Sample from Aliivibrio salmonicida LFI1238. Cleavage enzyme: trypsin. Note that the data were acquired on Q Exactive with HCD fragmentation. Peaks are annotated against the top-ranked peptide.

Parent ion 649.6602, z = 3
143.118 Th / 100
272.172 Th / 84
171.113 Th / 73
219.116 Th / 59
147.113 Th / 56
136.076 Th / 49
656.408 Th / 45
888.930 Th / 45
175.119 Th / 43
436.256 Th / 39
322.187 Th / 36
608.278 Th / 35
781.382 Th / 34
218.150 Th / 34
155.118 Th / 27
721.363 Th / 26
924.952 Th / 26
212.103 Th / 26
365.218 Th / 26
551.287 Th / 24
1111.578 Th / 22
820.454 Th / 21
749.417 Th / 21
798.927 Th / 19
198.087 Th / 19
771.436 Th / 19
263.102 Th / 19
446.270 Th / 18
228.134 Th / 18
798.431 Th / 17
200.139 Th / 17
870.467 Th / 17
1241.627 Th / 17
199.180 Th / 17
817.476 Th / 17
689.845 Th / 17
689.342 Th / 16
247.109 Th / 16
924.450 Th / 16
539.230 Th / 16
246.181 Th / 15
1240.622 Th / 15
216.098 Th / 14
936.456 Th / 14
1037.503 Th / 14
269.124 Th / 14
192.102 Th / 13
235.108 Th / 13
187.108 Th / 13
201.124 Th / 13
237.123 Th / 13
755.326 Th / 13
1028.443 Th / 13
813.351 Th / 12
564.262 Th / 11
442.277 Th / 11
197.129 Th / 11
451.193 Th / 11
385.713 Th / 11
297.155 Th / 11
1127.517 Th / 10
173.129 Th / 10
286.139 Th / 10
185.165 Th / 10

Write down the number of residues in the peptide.
19 residues in total.

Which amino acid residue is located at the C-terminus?
K (lysine).

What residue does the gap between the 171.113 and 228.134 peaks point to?
The two peaks differ by 57.021; this matches glycine (G), residue mass 57.021.

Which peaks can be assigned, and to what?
[(147.113, "y_1 +K"), (218.150, "y_2 +A"), (365.218, "y_3 +F"), (436.256, "y_4 +A"), (551.287, "y_5 +D"), (749.417, "y_7 +VV"), (820.454, "y_8 +A"), (1111.578, "y_10 +YQ"), (1240.622, "y_11 +E"), (689.342, "y_12^2 +H"), (781.382, "y_14^2 +PS"), (888.930, "y_17^2 +GSA"), (924.450, "y_18^2 +A"), (171.113, "b_2 +VA"), (228.134, "b_3 +G"), (1127.517, "b_11"), (564.262, "b_11^2"), (201.124, "y_2-NH3"), (297.155, "b_4-H2O"), (689.845, "b_14-H2O^2"), (143.118, "a_2"), (200.139, "a_3"), (198.087, "int(AGS-H2O)"), (216.098, "int(AGS)"), (286.139, "int(VDA)"), (451.193, "int(PSHE)"), (136.076, "imm. Y"), (924.952, "y_18^2 isotope"), (1241.627, "y_11 isotope")]

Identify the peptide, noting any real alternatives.
VAGSAPSHEYQAVVDAFAK - confident, 99%